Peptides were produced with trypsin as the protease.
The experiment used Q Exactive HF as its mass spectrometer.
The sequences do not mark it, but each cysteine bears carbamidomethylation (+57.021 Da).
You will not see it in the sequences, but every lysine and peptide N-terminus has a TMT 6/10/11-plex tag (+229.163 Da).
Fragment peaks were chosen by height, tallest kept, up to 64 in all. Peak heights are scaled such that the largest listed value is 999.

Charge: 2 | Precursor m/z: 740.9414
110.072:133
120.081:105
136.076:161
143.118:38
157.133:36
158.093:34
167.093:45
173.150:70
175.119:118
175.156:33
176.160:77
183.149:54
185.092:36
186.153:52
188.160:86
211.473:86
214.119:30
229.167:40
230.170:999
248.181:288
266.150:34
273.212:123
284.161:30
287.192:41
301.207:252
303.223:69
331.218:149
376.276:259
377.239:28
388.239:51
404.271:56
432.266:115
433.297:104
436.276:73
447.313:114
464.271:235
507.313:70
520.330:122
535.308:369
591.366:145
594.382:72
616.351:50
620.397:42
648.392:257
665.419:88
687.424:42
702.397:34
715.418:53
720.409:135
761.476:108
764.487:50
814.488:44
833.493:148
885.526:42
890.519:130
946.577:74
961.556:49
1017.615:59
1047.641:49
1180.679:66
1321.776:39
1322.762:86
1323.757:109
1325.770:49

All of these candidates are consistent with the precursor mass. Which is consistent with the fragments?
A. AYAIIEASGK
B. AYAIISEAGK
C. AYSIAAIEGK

Answer: A
Matched ions (b and y): 16 for A, 12 for B and 6 for C.

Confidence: high, 99%
Ion assignments: 376.276 -> y1 | 433.297 -> y2 | 520.330 -> y3 | 591.366 -> y4 | 720.409 -> y5 | 833.493 -> y6 | 946.577 -> y7 | 1017.615 -> y8 | 1180.679 -> y9 | 301.207 -> b1 | 464.271 -> b2 | 535.308 -> b3 | 648.392 -> b4 | 761.476 -> b5 | 890.519 -> b6 | 961.556 -> b7 | 702.397 -> y5-H2O | 273.212 -> a1 | 436.276 -> a2 | 507.313 -> a3 | 620.397 -> a4 | 136.076 -> Y immonium | 230.170 -> whole tag
Apparently also in the isolation window: TTPSVVAFAK, charge 2, m/z 739.95; its peaks: 432.266 -> b2 | 447.313 -> y2 | 594.382 -> y3 | 616.351 -> b4 | 665.419 -> y4 | 715.418 -> b5 | 764.487 -> y5 | 814.488 -> b6 | 885.526 -> b7 | 1047.641 -> y8